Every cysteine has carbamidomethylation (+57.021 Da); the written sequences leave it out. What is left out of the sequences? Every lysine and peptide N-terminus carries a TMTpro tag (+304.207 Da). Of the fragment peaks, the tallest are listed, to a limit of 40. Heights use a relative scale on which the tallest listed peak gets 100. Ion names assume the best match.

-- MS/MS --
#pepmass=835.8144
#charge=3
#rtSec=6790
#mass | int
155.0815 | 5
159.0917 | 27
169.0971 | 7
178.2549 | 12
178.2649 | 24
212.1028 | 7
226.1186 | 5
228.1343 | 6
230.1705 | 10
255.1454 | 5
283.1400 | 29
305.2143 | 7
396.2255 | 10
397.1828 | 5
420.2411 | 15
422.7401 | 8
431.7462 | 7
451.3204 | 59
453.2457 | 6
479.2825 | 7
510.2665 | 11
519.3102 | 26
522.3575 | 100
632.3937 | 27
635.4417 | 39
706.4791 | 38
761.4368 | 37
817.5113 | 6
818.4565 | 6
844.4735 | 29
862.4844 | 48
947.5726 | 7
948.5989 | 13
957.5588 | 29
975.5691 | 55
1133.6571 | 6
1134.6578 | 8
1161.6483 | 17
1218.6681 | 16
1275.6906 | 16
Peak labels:
| m/z | ion |
|---|---|
| 155.0815 | int(GP) |
| 159.0917 | immonium W |
| 169.0971 | int(PA) |
| 212.1028 | int(GGP) |
| 226.1186 | int(GPA) |
| 228.1343 | int(NL) |
| 283.1400 | int(PAN) |
| 305.2143 | tag ion |
| 396.2255 | int(PANL) |
| 420.2411 | b1 |
| 451.3204 | y1 |
| 519.3102 | b2 |
| 522.3575 | y2 |
| 632.3937 | b3 |
| 635.4417 | y3 |
| 706.4791 | y4 |
| 761.4368 | b4 |
| 817.5113 | y5-H2O |
| 844.4735 | b5-H2O |
| 862.4844 | b5 |
| 947.5726 | a6 |
| 948.5989 | y6 |
| 957.5588 | b6-H2O |
| 975.5691 | b6 |
| 1133.6571 | a7 |
| 1134.6578 | a7 iso1 |
| 1161.6483 | b7 |
| 1218.6681 | b8 |
| 1275.6906 | b9 |
First choice: DVLETLWGGPANLEAIAK (0.99)
Mods: only the fixed ones
Elemental formula: C102[13C]14H187N23[15N]4O33
Calculated monoisotopic mass: 2504.4136 Da
Intensity explained: 87%
From protein: Ethylmalonyl-CoA decarboxylase (Echdc1, Q9D9V3)
Neutral mass: 2504.421 Da
Order not fixed by the main ion series: P10-N12, L13-E14

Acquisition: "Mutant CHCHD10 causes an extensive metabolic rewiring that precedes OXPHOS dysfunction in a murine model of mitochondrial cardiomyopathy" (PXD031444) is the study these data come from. Species of origin: Mus musculus. Enzyme: trypsin. For these measurements the instrument was Orbitrap Fusion Lumos and fragmentation was done by HCD.